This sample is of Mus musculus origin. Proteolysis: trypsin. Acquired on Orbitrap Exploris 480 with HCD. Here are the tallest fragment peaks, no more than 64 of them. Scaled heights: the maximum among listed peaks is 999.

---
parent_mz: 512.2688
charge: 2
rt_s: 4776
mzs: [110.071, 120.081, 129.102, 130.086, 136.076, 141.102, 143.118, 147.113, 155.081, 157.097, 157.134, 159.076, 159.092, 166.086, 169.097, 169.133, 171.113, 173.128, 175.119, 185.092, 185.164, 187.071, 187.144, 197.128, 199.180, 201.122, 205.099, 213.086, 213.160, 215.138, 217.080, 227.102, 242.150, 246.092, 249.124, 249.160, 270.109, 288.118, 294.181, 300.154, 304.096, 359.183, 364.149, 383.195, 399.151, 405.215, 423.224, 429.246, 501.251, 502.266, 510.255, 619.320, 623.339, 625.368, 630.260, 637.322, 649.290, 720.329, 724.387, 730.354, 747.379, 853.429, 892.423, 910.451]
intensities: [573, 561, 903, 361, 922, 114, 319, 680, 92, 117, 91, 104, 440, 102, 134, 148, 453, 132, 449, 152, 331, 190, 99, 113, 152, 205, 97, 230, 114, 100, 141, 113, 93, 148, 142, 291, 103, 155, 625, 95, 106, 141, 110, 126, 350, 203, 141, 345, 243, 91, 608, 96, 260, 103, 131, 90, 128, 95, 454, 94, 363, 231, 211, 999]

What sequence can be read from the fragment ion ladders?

The precursor's neutral mass is 1022.523 Da, given m/z 512.2688 and charge 2+.

y ions read from the C-terminal end; the starting point is water plus a proton (19.018):
y1 147.113: +128.095 = K
y2 294.181: +147.068 = F
y3 423.224: +129.043 = E
y4 510.255: +87.031 = S
y5 623.339: +113.084 = L/I
y6 724.387: +101.048 = T
y7 853.429: +129.042 = E
y8 910.451: +57.022 = G
Step from the last y ion to MH+: 113.08 = L/I

b ions: N-terminus first, starting mass one proton (1.007):
b2 171.113: +170.106 = a mass that would fit A + V, or G + L/I
b3 300.154: +129.041 = E
b? 730.354: +430.200 = an unassigned stretch
Gap between the last b ion and the whole peptide (MH+, less water): 275.17 = a mass that would fit F + K

Assigned peptide LGETLSEFK, theoretical mass 1022.528 Da. Caveat: nothing in these steps tells L from I.

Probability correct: 99%
Peaks accounted for: 147.113 -> y1, 294.181 -> y2, 423.224 -> y3, 510.255 -> y4, 623.339 -> y5, 724.387 -> y6, 853.429 -> y7, 910.451 -> y8, 171.113 -> b2, 300.154 -> b3, 730.354 -> b7, 129.102 -> y1-H2O, 130.086 -> y1-NH3, 405.215 -> y3-H2O, 383.195 -> b4-H2O, 143.118 -> a2, 270.109 -> internal GET-H2O, 288.118 -> internal GET, 364.149 -> internal SEF, 120.081 -> immonium F